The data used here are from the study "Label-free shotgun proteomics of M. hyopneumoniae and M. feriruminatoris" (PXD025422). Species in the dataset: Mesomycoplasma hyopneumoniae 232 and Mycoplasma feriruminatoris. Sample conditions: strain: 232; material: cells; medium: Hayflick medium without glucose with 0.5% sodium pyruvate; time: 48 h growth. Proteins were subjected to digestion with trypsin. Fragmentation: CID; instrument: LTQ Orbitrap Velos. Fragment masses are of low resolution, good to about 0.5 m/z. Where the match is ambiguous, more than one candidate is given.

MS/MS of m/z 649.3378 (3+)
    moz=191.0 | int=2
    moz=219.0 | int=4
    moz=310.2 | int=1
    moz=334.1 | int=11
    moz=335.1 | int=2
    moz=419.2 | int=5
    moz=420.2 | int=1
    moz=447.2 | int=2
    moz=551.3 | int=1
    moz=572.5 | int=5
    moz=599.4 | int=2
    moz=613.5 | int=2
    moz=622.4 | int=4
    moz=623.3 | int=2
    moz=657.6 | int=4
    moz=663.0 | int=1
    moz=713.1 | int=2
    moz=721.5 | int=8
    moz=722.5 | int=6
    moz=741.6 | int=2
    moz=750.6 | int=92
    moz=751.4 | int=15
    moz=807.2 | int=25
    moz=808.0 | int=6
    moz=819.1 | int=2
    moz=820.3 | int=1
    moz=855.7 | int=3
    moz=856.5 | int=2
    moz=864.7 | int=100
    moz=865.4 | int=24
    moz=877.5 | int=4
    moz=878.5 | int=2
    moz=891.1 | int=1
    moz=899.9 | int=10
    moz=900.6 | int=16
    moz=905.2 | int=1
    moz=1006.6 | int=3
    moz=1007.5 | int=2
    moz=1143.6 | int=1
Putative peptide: FADIGEGLHEGVVAQIYK (firm)
Formula: C89H136N22O27
Calculated mass: 1944.9945 Da
Precursor mass error: -1.5 ppm
Explained intensity: 81%
Backbone bonds with an ion: 13 of 17
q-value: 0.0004
Source protein: Dihydrolipoyl dehydrogenase (pdhD, Q600F1)
Location: 6-23
Neutral mass: 1944.992 Da
Annotated peaks:
| m/z | ion |
|---|---|
| 191.0 | a(2) |
| 219.0 | b(2) |
| 310.2 | y(2) |
| 334.1 | b(3) |
| 419.2 | a(4) |
| 447.2 | b(4) |
| 551.3 | y(4) |
| 572.5 | y(10)++ |
| 613.5 | b(12)++ |
| 622.4 | y(5) |
| 623.3 | y(5) iso1 |
| 657.6 | y(12)++ |
| 721.5 | y(6) |
| 750.6 | y(14)++ |
| 807.2 | y(15)++ |
| 819.1 | b(16)++ |
| 864.7 | y(16)++ |
| 877.5 | y(8) |
| 878.5 | y(8) iso1 |
| 899.9 | y(17)++ |
| 900.6 | b(17)++ |
| 1006.6 | y(9) |
| 1007.5 | y(9) iso1 |
| 1143.6 | y(10) |